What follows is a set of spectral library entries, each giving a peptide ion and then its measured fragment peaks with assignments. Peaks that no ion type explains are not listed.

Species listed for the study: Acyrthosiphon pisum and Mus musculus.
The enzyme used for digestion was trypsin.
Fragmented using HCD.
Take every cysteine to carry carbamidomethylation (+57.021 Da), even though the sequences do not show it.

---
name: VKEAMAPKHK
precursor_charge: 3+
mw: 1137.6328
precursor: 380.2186
moz: [110.071,129.102,130.086,147.113,255.164,266.161,284.172,314.117,332.128,412.266,447.237,491.309,509.320,580.357,711.399,782.436,911.478]
h: [2311,9999,763,748,431,1893,2023,728,390,361,446,585,2232,1193,731,656,646]
ann: ["imm. H","y1-H2O","y1-NH3","y1","y4 2+","y2-H2O","y2","int EAM-H2O","int EAM","y3","y8-H2O 2+","y4-H2O","y4","y5","y6","y7","y8"]
Probability correct: 99%

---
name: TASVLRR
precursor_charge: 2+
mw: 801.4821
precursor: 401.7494
moz: [112.087,145.097,159.113,173.092,175.119,187.108,242.114,260.124,272.190,315.706,351.225,392.743,427.278,444.304,456.293,526.346,543.372,613.378,628.377,630.404,684.415,701.441]
h: [1471,9999,924,3864,7004,569,988,870,577,1971,3202,1384,2425,855,966,1687,592,7771,959,2828,2400,665]
ann: ["imm. R-NH3","a2","int SV-CO","b2","y1","int SV","b3-H2O","b3","y4 2+","y5 2+","y6 2+","parent-H2O 2+","y3-NH3","y3","int SVLR","y4-NH3","y4","y5-NH3","b6","y5","y6-NH3","y6"]
Probability correct: 99%

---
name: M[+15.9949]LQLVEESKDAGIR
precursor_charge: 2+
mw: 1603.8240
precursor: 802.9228
moz: [175.119,197.128,214.155,233.132,242.150,261.127,325.187,345.224,389.185,416.261,438.271,502.269,531.288,552.288,659.383,663.854,664.346,672.859,729.397,746.415,770.920,857.447,875.458,986.490,987.478,1004.500,1085.558,1103.569,1216.653,1326.701,1327.686,1344.712,1457.796]
h: [1380,981,771,4050,955,2373,2325,460,5385,4526,787,1388,1040,489,735,948,1128,447,400,2944,847,411,3554,1143,442,9999,411,9848,7402,586,1609,3235,443]
ann: ["y1","b2-CH4SO","int LQ-CO","a2","int LQ","b2","b3-CH4SO","y3","b3","y4","b4-CH4SO","b4","y5","y10 2+","y6","y12-H2O 2+","y12-NH3 2+","y12 2+","y13 2+","y7","parent-CH4SO 2+","y8-H2O","y8","y9-H2O","y9-NH3","y9","y10-H2O","y10","y11","y12-H2O","y12-NH3","y12","y13"]
Probability correct: 99%